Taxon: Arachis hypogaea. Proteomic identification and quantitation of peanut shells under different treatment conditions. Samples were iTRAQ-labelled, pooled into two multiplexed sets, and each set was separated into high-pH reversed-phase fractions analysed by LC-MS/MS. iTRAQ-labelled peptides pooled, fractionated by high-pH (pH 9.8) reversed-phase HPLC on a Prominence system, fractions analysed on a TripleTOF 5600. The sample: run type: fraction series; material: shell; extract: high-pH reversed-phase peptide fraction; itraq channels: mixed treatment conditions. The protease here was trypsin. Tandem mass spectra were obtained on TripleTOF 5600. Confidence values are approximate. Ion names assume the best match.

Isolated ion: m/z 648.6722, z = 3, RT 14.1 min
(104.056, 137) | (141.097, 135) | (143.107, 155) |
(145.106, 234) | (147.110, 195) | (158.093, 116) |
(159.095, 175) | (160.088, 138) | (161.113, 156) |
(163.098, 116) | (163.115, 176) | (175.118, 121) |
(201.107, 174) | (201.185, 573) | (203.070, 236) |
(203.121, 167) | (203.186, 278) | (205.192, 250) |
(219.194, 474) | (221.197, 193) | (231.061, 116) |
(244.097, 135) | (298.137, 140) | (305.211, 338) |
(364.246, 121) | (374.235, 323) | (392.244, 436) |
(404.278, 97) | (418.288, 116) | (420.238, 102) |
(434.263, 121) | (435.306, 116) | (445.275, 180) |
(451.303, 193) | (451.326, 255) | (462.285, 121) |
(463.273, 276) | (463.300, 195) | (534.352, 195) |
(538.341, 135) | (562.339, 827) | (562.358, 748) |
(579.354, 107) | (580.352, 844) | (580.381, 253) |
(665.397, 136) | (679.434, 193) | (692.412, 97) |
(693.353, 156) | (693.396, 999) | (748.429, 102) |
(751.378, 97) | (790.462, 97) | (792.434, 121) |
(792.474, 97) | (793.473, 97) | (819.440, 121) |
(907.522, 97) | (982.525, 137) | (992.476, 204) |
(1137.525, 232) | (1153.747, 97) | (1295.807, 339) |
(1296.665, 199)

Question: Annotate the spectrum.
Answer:
* 104.056 = imm. M
* 364.246 = a_1
* 392.244 = b_1
* 445.275 = b_2-18
* 451.326 = y_1
* 463.273 = b_2
* 534.352 = a_3
* 562.358 = b_3
* 580.352 = y_2
* 665.397 = a_4
* 679.434 = y_3
* 693.396 = b_4
* 790.462 = y_4-17
* 792.474 = b_5
* 793.473 = b_5 13C
* 1137.525 = b_8

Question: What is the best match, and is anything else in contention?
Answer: (itraq8)-SAVMVDDDQVEK(itraq8) 99%

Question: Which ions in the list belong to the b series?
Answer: b1, b2, b3, b4, b5 and b8.